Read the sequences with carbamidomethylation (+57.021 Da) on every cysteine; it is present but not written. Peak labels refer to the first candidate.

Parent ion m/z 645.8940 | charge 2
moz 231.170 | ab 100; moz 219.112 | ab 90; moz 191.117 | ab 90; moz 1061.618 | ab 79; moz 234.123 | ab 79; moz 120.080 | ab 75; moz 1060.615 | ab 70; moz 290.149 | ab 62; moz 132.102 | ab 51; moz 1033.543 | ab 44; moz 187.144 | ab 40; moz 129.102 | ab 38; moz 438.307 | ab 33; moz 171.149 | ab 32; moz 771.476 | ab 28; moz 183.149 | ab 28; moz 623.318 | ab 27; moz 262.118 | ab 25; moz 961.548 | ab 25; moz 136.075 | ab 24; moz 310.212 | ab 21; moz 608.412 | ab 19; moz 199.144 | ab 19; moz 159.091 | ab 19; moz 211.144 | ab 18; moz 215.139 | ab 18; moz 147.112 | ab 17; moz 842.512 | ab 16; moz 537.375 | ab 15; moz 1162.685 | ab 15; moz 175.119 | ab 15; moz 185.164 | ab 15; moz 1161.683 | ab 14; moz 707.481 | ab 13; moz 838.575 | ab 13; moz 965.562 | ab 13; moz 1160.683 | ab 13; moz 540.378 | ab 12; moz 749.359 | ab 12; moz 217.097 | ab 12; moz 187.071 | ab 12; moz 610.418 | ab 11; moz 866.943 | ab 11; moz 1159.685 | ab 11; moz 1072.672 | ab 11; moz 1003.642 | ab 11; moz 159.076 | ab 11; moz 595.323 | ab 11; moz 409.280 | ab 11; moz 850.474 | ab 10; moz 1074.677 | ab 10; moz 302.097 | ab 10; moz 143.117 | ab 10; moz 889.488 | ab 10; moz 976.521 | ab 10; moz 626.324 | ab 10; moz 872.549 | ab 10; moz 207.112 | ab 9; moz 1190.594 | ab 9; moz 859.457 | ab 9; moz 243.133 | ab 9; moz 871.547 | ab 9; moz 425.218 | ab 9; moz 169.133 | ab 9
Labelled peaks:
| m/z | ion |
|---|---|
| 132.102 | y1+ +I |
| 231.170 | y2+ +V |
| 540.378 | y5+ +PIV |
| 838.575 | y8+ +GLK |
| 1072.672 | y10+ +AY |
| 219.112 | b2+ +AF |
| 290.149 | b3+ +A |
| 623.318 | b6+ +YGL |
| 961.548 | b9+ +KPI |
| 1060.615 | b10+ +V |
| 1159.685 | b11+ +V |
| 191.117 | a2+ |
| 595.323 | a6+ |
| 171.149 | int(VV-CO) |
| 183.149 | int(PI-CO) |
| 199.144 | int(VV) |
| 211.144 | int(PI) |
| 310.212 | int(PIV) |
| 409.280 | int(PIVV) |
| 438.307 | int(KPIV) |
| 120.080 | imm F |
| 136.075 | imm Y |
| 1061.618 | b10+ iso1 |
| 1160.683 | b11+ iso1 |
| 1161.683 | b11+ iso2 |
| 1162.685 | b11+ iso3 |
Top hit: AFAYGLKPIVVI (confident)
Molecular formula: C65H103N13O14 | Intensity explained: 60% | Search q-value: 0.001 | From protein: Large ribosomal subunit assembly factor BipA (bipA, P0A3B3) | Species: Escherichia coli | Specificity: one end was not made by the enzyme | Residues the ladder does not order: A1-F2, G5-L6, P8-I9

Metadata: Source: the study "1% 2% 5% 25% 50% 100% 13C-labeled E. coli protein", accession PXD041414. Taxon: Escherichia coli. Escherichia coli was grown in M9 medium with glucose at several 13C atom abundances (natural abundance up to 99%) to provide partially labelled proteomes for developing and testing Aerith, a software tool that simulates and visualises isotopic envelopes of labelled peptides and metabolites. A few 50% runs were re-acquired with different precursor isolation windows. Sample conditions: material: cells; medium: M9 minimal medium with glucose; extract: TCA-acetone protein extract, FASP tryptic digest; treatment: 13C-glucose labelling; dose: 5% 13C atom abundance. Cleaved with trypsin. Acquisition details: instrument Orbitrap Fusion, fragmentation HCD.